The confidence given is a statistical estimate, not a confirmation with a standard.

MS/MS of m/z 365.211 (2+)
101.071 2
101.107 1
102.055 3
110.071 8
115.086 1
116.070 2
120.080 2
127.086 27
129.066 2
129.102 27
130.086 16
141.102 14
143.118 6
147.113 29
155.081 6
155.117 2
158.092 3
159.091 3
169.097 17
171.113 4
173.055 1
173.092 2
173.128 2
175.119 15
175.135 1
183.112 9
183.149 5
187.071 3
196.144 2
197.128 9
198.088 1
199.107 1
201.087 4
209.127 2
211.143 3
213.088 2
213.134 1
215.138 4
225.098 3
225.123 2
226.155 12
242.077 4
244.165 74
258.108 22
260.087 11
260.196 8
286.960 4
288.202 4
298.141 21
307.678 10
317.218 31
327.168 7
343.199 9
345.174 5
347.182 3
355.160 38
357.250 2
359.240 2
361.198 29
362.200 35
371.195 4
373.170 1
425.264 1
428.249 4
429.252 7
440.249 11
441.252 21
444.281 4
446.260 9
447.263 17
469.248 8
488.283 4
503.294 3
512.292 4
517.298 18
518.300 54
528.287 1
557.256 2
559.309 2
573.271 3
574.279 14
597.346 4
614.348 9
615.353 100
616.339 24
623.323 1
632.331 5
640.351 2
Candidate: LGDSIPK - 0.99
PTMs: none | Formula: C32H56N8O11 | Monoisotopic mass: 728.4069 Da | Bond coverage: 5 of 6 | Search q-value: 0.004
Ions assigned: immonium K (101.107); y_1-H2O (129.102); y_1-NH3 (130.086); a_2 (143.118); y_1 (147.113); b_2 (171.113); y_2-H2O (226.155); int. GDS-H2O (242.077); y_2 (244.165); int. GDS (260.087); a_4 (345.174); b_4-H2O (355.160); y_3 (357.250); b_4 (373.170); y_4 (444.281); y_5 (559.309)

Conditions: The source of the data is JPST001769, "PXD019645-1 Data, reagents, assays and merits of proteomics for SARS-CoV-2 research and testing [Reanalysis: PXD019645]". Peptides were generated by digestion with trypsin. Recorded on Orbitrap Fusion Lumos.